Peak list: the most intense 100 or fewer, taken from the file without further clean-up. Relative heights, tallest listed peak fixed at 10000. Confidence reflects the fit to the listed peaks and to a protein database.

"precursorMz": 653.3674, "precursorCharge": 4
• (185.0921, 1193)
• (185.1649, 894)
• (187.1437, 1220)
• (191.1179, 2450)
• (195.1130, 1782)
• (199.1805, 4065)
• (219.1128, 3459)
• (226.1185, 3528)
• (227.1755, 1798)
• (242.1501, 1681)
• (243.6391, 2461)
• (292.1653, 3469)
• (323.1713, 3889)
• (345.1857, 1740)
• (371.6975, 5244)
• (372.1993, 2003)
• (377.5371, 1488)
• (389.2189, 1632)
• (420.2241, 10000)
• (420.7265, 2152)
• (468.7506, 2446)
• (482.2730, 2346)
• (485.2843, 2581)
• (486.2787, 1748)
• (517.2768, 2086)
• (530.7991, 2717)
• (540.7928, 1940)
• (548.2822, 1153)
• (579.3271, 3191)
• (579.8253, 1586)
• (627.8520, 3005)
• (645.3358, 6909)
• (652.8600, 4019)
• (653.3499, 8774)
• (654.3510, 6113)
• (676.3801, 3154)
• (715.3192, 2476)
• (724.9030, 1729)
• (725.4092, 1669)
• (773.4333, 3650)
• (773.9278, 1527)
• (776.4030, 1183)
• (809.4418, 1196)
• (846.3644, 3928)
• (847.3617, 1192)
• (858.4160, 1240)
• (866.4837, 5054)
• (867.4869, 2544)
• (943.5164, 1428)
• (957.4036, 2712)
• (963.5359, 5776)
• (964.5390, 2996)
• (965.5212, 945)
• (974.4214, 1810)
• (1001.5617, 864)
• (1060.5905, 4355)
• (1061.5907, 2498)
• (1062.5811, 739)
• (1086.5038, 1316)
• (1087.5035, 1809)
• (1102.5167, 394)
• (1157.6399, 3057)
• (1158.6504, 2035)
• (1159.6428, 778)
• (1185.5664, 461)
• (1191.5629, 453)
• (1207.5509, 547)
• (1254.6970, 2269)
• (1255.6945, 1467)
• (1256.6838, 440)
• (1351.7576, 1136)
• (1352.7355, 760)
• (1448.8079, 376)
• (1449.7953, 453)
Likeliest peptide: LIPPPQPQPPPPPPPPPPQQQPIR (90%)
Modifications: none
Molecular formula: C124H192N32O30
Monoisotopic mass: 2609.4482 Da
Protein: RNA-binding protein 33 (Rbm33, Q9CXK9)
Protein positions: 360-383
Protein's organism: Mus musculus
Observed mass: 2609.440 Da
Ion assignments:
  866.4837 y7
  963.5359 y8
  482.2730 y8(2+)
  1060.5905 y9
  530.7991 y9(2+)
  1157.6399 y10
  579.3271 y10(2+)
  1254.6970 y11
  627.8520 y11(2+)
  1351.7576 y12
  676.3801 y12(2+)
  1448.8079 y13
  724.9030 y13(2+)
  773.4333 y14(2+)
  227.1755 b2
  199.1805 a2
  292.1653 int(PPP)
  323.1713 int(PPQ)
  389.2189 int(PPPP)
  420.2241 int(PPPQ)
  517.2768 int(PPPQP)
  548.2822 int(PPQPQ)
  645.3358 int(PPPQPQ)
  579.8253 y10(2+) isotope
  725.4092 y13(2+) isotope
  773.9278 y14(2+) isotope
  867.4869 y7 isotope
  964.5390 y8 isotope
  1061.5907 y9 isotope
  1158.6504 y10 isotope
  1255.6945 y11 isotope

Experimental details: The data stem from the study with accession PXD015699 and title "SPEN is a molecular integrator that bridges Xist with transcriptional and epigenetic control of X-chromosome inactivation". Organism of origin: Mus musculus. The study asks how the Xist-binding protein SPEN mediates gene silencing during X-chromosome loss of activity in mouse embryos and embryonic stem cells. Proteomics after GFP-trap pull-down from nuclear extracts was used to identify protein partners of SPEN's SPOC domain. The sample: material: nuclear extract; extract: GFP-trap immunoprecipitate. The protease here was trypsin. Precursors were fragmented using HCD; instrument: Q Exactive HF-X.